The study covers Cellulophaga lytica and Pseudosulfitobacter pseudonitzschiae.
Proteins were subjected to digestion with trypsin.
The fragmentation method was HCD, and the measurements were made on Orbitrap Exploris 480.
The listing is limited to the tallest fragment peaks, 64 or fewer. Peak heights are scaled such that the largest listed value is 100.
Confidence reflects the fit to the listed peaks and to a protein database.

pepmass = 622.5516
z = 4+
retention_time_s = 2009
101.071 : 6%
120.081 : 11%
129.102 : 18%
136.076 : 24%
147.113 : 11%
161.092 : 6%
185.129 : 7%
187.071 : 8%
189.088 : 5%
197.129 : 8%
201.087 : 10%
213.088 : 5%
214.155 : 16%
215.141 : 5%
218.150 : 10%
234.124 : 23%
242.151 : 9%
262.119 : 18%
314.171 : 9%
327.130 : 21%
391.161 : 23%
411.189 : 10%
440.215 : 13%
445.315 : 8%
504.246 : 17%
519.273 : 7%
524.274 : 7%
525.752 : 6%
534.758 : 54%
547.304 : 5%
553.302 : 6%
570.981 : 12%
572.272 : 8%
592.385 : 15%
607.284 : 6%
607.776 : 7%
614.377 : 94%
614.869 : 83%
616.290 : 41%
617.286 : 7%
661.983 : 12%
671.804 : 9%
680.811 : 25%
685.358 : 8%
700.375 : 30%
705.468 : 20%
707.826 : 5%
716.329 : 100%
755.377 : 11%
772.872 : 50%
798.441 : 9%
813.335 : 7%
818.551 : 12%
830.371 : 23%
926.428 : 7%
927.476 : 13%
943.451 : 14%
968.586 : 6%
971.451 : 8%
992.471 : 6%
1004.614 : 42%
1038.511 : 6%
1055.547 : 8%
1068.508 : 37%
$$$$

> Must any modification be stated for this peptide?
No modification to report.

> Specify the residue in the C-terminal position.
K, lysine.

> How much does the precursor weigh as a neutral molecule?
2486.177 Da = 4 × (m/z − 1.00728).

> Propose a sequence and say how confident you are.
NFELPDNLLAEYPSEHRDEAK
Assignment confidence: firm, 99%

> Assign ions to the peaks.
716.329 -> b6; 534.758 -> y9²⁺; 772.872 -> y13²⁺; 616.290 -> y10²⁺; 1068.508 -> y9; 680.811 -> y11²⁺; 136.076 -> imm. Y; 234.124 -> a2; 830.371 -> b7; 391.161 -> b3; 327.130 -> internal PDN; 262.119 -> b2; 129.102 -> y1-H2O; 504.246 -> b4; 943.451 -> b8; 440.215 -> internal LPDN; 661.983 -> y17³⁺; 147.113 -> y1; 120.081 -> imm. F; 755.377 -> y6; 201.087 -> internal AE; 218.150 -> y2; 314.171 -> internal LAE; 671.804 -> y11-H2O²⁺; 971.451 -> y8; 185.129 -> internal LA; 813.335 -> b7-NH3; 926.428 -> b8-NH3; 607.776 -> y10-NH3²⁺; 992.471 -> y17²⁺; 525.752 -> y9-H2O²⁺; 607.284 -> y10-H2O²⁺; 553.302 -> internal PDNLL; 213.088 -> internal PD

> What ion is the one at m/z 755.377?
The peak at m/z 755.377 comes from y6, that is, the last 6 residues (HRDEAK), charge 1+.

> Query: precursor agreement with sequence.
Theoretical m/z 622.5501; mass error +2.4 ppm.

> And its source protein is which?
S-adenosylmethionine:tRNA ribosyltransferase-isomerase (queA, F0RDQ5, Cellulophaga lytica), residues 7 to 27.

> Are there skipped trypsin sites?
1, namely after R17.